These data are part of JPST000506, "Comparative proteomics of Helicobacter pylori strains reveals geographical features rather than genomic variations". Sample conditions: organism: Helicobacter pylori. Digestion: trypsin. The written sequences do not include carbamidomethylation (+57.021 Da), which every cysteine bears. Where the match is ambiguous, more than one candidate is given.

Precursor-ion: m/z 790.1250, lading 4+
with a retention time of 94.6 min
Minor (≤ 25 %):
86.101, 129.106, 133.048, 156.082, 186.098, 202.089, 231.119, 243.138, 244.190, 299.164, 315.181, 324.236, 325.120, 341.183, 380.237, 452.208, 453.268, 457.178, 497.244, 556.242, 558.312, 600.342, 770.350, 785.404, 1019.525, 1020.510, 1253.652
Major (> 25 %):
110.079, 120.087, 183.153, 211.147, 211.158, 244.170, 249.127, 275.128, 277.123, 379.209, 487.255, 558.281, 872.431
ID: FELPLIEVGDCFMDSSNAIFSNIAQDPK
Probability correct: 0.90
PTMs: only the fixed ones; Bond coverage: 8 of 27; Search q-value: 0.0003; Protein: Aspartate--tRNA(Asp/Asn) ligase (aspS, A0A377RNK3); Location: 288-315; Measured neutral mass: 3156.471 Da
Assignments: 244.170 y2, 249.127 a2, 277.123 b2, 341.183 y3-H2O, 453.268 internal ELPL, 487.255 b4, 558.281 y5, 600.342 b5, 785.404 y7, 872.431 y8, 1019.525 y9